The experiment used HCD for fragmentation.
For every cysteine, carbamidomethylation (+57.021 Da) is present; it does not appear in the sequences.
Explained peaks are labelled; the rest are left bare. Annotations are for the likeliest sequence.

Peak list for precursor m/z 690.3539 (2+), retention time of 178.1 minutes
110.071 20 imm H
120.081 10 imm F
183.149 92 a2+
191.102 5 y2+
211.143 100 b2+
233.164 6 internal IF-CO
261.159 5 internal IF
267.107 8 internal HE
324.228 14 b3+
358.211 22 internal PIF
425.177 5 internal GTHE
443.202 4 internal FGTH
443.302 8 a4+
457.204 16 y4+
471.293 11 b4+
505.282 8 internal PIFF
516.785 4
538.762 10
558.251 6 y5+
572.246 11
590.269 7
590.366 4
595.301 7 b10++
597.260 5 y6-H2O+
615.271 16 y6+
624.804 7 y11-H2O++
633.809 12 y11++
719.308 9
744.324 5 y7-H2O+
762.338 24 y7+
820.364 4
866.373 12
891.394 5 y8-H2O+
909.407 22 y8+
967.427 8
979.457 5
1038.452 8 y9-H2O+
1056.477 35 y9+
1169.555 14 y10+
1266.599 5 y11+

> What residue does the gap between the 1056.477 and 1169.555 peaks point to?
For a gap of 113.078, the match is leucine or isoleucine (L/I), with residue mass 113.084.

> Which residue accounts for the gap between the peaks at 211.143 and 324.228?
A difference of 113.085 is observed; it matches leucine or isoleucine (L/I), residue mass 113.084.

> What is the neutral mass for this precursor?
By the relation M = (m/z − 1.00728) × 2, M is 1378.693 Da.

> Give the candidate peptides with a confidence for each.
1. LPIFFFGTHETA - 99%

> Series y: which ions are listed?
y2, y4, y5, y6, y7, y8, y9, y10 and y11.

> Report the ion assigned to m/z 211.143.
The signal at m/z 211.143 corresponds to b2+, namely the first 2 residues (LP), charge 1+.

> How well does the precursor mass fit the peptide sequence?
With a calculated m/z of 690.3533, the error comes to +0.8 ppm.

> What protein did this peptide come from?
PC4 and SFRS1-interacting protein (PSIP1, O75475), residues 40 to 51.